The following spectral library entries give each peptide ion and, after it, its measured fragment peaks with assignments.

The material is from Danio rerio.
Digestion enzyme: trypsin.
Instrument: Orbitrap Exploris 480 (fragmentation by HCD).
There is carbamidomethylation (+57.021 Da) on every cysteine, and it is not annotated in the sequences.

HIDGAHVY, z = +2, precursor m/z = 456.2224
110.0713  100 = imm H
115.0866  2
120.0808  8
129.0911  1
129.1024  15
130.0860  3
136.0756  8 = imm Y
138.0661  3
143.1179  5
147.1131  6
155.0807  2
156.0771  4
157.1091  1
157.1340  2
166.0544  2
166.0858  1
171.1135  2
173.1279  2
175.1193  3
178.1343  4
182.0817  5 = y1
183.1500  1
185.1642  1
187.1095  1
187.1445  11
197.1287  2
197.1658  2
201.1237  1
202.1087  1
206.1281  2
207.1128  1
209.1412  4 = int HV-CO
213.0878  3
214.1921  2
215.1393  4
223.1109  1
223.1558  22 = a2
226.1553  4
229.1547  2
230.1132  1
237.1356  7 = int HV
242.1859  1
244.1342  1
244.1659  29
251.1506  12 = b2
266.1242  3 = int GAH
281.1511  5 = y2
294.1545  2
298.1484  1
302.1090  1
302.1540  25
315.1766  5
316.1517  45 = b6(2+)
326.1446  2
328.2246  1
342.1897  1
343.1730  89
343.2230  2
348.1685  1 = b3-H2O
351.6898  3
353.1575  4
365.1931  1 = int GAHV
365.6853  3 = b7(2+)
366.1786  2 = b3
374.6927  4
381.1523  13 = int DGAH
382.6611  1
410.3131  2
411.2356  2
418.2102  3 = y3
423.1974  2 = b4
428.2620  55
428.3238  4
438.3083  2
452.2244  2
466.2418  9 = a5
476.2291  2 = b5-H2O
480.2182  6
494.2365  50 = b5
518.2113  2
522.2253  2
534.2549  1
546.2670  2 = y5
565.3077  2
593.3099  3
594.3055  1
603.2994  11 = a6
613.2850  2 = b6-H2O
621.2858  1
626.3210  1
627.3743  2
631.2961  23 = b6
661.2972  7 = y6
674.4023  1
678.3416  1
697.3141  8
741.4198  1
748.3610  1
774.3791  5 = y7
811.3914  2
Posterior probability: 0.99